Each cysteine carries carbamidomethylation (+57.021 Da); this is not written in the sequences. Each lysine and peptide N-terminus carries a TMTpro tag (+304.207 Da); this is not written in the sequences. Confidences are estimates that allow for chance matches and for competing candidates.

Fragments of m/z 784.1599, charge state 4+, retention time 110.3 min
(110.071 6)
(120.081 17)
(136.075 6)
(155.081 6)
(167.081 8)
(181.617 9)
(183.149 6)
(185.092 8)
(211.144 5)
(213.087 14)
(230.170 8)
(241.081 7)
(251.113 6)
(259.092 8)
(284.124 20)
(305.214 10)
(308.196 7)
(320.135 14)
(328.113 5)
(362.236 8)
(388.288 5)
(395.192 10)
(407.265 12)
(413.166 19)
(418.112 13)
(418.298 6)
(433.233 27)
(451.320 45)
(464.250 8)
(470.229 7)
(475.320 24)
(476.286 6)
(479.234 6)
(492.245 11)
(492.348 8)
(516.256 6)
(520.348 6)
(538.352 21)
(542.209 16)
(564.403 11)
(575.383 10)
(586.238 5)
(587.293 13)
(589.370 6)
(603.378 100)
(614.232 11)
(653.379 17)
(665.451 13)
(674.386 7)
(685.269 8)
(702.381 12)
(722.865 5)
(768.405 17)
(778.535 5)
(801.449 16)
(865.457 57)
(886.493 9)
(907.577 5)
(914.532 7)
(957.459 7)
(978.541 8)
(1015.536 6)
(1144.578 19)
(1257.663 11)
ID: GLQPGEEELPDIS(ph)PPIVIPDDSK (firm, 99%)
Chemical formula: C124[13C]14H224N27[15N]4O48P
Monoisotopic mass: 3132.6129 Da
Mass error: -0.8 ppm
Backbone bonds with an ion: 13 of 22
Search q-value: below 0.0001
Protein match: Ubiquitin carboxyl-terminal hydrolase 13 (USP13, Q92995)
Observed mass: 3132.610 Da
Residues whose order the peaks leave open: P4-E6, P10-V17
Assignments: 155.081 = internal PG | 183.149 = internal LP-CO | 185.092 = internal PD-CO | 211.144 = internal LP | 213.087 = internal PD | 241.081 = internal EE-H2O | 259.092 = internal EE | 284.124 = internal PGE | 305.214 = whole tag | 308.196 = internal PPI | 328.113 = internal PDD | 362.236 = b1+ | 407.265 = internal PPIV | 413.166 = internal PGEE | 433.233 = y5++ | 451.320 = y1+ | 475.320 = b2+ | 520.348 = internal PPIVI | 538.352 = y2+ | 542.209 = internal PGEEE | 575.383 = a3+ | 603.378 = b3+ | 653.379 = y3+ | 768.405 = y4+ | 865.457 = y5+ | 886.493 = b6+ | 978.541 = y6+ | 1015.536 = b7+ | 1144.578 = b8+ | 1257.663 = b9+

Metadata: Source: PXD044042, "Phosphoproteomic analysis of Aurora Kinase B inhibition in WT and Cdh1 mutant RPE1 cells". This sample is of Homo sapiens origin. Experimental condition: strain: RPE1; material: cells; tmt mix: wild type and Cdh1 mutant, barasertib and untreated. Digestion enzyme: trypsin. MS instrument: Orbitrap Eclipse | fragmentation: HCD.